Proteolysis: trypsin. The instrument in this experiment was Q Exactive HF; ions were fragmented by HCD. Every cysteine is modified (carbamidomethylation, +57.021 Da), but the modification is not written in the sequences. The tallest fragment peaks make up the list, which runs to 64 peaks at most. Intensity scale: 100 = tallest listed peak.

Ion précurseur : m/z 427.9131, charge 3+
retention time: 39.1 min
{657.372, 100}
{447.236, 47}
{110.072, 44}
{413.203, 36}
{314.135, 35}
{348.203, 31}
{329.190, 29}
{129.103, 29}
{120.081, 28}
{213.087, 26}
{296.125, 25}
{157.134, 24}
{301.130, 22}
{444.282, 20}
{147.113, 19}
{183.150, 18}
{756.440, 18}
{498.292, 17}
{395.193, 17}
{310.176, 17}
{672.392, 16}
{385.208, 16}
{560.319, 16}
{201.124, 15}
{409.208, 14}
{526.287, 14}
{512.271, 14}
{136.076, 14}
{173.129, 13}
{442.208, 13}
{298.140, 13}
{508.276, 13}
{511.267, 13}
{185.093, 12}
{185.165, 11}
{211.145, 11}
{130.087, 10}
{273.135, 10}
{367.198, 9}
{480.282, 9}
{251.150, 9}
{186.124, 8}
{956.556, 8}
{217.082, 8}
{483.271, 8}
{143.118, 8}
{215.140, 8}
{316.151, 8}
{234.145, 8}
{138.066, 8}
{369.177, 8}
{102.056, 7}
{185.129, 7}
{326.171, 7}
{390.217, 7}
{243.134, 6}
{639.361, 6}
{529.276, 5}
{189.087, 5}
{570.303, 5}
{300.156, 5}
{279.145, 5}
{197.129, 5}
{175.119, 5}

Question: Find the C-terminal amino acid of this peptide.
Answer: K, that is, lysine.

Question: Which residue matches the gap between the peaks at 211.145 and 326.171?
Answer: They sit 115.026 apart, and that matches aspartate (D) (residue mass 115.027).

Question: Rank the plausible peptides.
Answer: LPDTVVPLHYK
Match probability: 99%

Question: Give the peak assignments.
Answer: 147.113 -> y1 | 310.176 -> y2 | 447.236 -> y3 | 560.319 -> y4 | 657.372 -> y5 | 329.190 -> y5²⁺ | 756.440 -> y6 | 956.556 -> y8 | 390.217 -> y10³⁺ | 211.145 -> b2 | 326.171 -> b3 | 526.287 -> b5 | 129.103 -> y1-H2O | 130.087 -> y1-NH3 | 409.208 -> b4-H2O | 508.276 -> b5-H2O | 183.150 -> a2 | 498.292 -> a5 | 296.125 -> int. PDT-H2O | 298.140 -> int. DTV-H2O | 314.135 -> int. PDT | 316.151 -> int. DTV | 348.203 -> int. PLH | 413.203 -> int. PDTV | 511.267 -> int. PLHY | 512.271 -> int. PDTVV | 110.072 -> imm(H) | 136.076 -> imm(Y)